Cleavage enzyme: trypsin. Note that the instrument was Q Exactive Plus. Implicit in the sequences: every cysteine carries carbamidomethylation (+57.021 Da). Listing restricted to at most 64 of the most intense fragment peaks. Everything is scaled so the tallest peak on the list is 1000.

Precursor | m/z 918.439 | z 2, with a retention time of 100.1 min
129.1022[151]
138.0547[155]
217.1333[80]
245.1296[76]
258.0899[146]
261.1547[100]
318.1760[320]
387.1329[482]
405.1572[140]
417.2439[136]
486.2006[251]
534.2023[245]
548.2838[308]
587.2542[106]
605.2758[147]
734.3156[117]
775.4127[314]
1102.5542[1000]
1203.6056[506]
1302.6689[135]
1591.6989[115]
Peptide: FPCEVTPTEGGIMVGNK (high)
PTMs: only the fixed ones | Theoretical neutral mass: 1834.8594 Da | Matched intensity: 90% | Bond coverage: 10 of 16 | Protein match: Glyceraldehyde-3-phosphate dehydrogenase (PBANKA_1326400, A0A509AQ04) | Location: 56-72 | Organism: Plasmodium berghei
Assigned peaks:
129.1022[151] y1-H2O
138.0547[155] unknown
217.1333[80] a2
245.1296[76] b2
258.0899[146] internal-PC
261.1547[100] y2
318.1760[320] y3
387.1329[482] internal-PCE
405.1572[140] b3
417.2439[136] y4
486.2006[251] internal-PCEV
534.2023[245] b4
548.2838[308] y5
587.2542[106] unknown
605.2758[147] unknown
734.3156[117] b6
775.4127[314] y8
1102.5542[1000] y11
1203.6056[506] y12
1302.6689[135] y13
1591.6989[115] unknown